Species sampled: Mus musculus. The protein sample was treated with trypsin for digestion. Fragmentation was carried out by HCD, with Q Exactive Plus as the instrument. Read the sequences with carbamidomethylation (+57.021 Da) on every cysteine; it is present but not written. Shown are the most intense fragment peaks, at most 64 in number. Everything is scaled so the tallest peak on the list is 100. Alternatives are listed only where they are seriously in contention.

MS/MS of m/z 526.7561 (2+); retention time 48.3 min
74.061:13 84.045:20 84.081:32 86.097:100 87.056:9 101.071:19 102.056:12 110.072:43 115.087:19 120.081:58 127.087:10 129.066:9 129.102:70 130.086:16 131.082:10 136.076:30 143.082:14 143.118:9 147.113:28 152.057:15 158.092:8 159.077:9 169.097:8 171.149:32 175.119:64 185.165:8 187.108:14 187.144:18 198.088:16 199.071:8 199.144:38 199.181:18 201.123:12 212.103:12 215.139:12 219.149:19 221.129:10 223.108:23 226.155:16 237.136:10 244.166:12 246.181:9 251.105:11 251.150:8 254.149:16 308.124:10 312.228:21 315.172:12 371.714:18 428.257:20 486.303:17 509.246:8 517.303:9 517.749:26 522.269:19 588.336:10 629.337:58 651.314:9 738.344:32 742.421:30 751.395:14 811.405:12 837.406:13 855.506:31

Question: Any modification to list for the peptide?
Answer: No, none to report.

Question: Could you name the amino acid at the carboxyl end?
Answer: R, that is, arginine.

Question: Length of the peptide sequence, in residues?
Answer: A total of 9 residues.

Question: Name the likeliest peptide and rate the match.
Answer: QSVSEFAER
Confidence in the match: 99%

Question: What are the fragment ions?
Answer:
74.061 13 none
84.045 20 Imm-E-H2O
84.081 32 none
86.097 100 none
87.056 9 none
101.071 19 a1
102.056 12 Imm-E
110.072 43 none
115.087 19 none
120.081 58 Imm-F
127.087 10 none
129.066 9 none
129.102 70 none
130.086 16 none
131.082 10 none
136.076 30 none
143.082 14 none
143.118 9 none
147.113 28 none
152.057 15 none
158.092 8 y1-NH3
159.077 9 none
169.097 8 none
171.149 32 none
175.119 64 y1
185.165 8 none
187.108 14 none
187.144 18 none
198.088 16 b2-H2O
199.071 8 b2-NH3
199.144 38 none
199.181 18 none
201.123 12 none
212.103 12 none
215.139 12 none
219.149 19 none
221.129 10 none
223.108 23 none
226.155 16 none
237.136 10 none
244.166 12 none
246.181 9 none
251.105 11 none
251.150 8 none
254.149 16 none
308.124 10 none
312.228 21 none
315.172 12 b3
371.714 18 none
428.257 20 none
486.303 17 none
509.246 8 none
517.303 9 none
517.749 26 parent-H2O(2+)
522.269 19 y4
588.336 10 none
629.337 58 none
651.314 9 y5
738.344 32 y6
742.421 30 none
751.395 14 none
811.405 12 none
837.406 13 y7
855.506 31 none